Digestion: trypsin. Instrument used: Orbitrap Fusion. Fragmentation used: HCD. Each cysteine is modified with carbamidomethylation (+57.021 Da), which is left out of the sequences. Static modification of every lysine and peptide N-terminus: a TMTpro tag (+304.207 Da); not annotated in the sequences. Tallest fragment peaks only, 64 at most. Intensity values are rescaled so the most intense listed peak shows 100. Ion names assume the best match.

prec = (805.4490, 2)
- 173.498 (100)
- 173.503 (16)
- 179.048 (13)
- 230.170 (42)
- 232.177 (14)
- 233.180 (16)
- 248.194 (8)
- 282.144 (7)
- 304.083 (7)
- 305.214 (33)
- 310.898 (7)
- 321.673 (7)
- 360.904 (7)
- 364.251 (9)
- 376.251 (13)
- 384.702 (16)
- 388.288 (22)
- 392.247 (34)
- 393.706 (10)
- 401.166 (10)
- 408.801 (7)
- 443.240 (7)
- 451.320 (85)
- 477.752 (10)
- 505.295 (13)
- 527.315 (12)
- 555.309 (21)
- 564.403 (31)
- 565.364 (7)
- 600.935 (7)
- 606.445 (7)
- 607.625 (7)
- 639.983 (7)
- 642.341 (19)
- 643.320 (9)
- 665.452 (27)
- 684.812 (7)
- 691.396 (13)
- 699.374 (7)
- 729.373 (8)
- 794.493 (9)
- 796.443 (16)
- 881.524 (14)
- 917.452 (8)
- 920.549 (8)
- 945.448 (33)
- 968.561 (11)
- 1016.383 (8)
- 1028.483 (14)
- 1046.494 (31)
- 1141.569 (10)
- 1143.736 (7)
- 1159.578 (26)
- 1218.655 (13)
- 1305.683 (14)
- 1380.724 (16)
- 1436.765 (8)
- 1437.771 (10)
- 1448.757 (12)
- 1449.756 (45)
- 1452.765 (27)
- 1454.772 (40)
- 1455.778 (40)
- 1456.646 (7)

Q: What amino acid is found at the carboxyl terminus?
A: Lysine, K.

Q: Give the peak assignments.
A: y1 (451.320), y2 (564.403), y3 (665.452), y4 (794.493), y5 (881.524), y6 (968.561), y8 (1218.655), b1 (392.247), b2 (555.309), b3 (642.341), b4 (729.373), b6 (945.448), b7 (1046.494), b8 (1159.578), b7-H2O (1028.483), b8-H2O (1141.569), a1 (364.251), a2 (527.315), a6 (917.452), parent-H2O++ (796.443), whole tag (305.214)

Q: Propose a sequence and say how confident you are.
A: SYSSSETLK 0.99

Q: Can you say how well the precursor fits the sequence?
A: m/z (calc) = 805.4501; error = -1.3 ppm.